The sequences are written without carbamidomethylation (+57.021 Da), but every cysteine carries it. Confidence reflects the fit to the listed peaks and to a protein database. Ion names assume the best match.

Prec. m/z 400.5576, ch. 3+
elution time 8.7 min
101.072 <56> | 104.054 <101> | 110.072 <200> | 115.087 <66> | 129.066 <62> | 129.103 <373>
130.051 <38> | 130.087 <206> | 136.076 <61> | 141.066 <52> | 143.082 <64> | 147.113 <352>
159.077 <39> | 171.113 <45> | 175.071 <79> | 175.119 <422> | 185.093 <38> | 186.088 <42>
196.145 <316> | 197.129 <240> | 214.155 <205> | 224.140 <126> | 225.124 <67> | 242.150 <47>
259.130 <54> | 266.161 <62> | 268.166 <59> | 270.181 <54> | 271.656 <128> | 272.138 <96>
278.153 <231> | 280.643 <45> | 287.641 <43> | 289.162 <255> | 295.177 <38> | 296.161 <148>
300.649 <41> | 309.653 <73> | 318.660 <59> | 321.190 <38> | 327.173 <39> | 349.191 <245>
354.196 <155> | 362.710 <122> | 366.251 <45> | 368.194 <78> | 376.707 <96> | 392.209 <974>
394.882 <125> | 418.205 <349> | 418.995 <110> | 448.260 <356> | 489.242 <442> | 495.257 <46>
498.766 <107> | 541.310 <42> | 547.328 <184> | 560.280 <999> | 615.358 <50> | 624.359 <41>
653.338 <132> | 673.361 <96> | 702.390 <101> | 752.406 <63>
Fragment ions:
101.072	imm(Q)
104.054	imm(M)
110.072	imm(H)
129.103	y1-H2O
130.087	y1-NH3
147.113	y1
266.161	b2
270.181	VVA internal
278.153	y2
318.660	b6-NH3++
327.173	b6++
349.191	y3
368.194	b7-NH3++
376.707	b7++
394.882	prec-NH3+++
448.260	y4
547.328	y5
653.338	b6
752.406	b7
Ranking: {"HKTTGQVVAMK": 0.99}
PTMs: none; Chemical formula: C51H90N16O15S; Bonds covered: 6 of 10; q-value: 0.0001; Order not shown by the fragments: H1-K2, T3-Q6

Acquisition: The material is from Homo sapiens. Experimental condition: strain: NB4; material: cells; genotype: BirA* ligase only (control); extract: neutravidin pulldown of biotinylated proteins; method: BioID, label-free DDA, Q Exactive HF-X. The proteins underwent trypsin digestion. Fragmentation | HCD.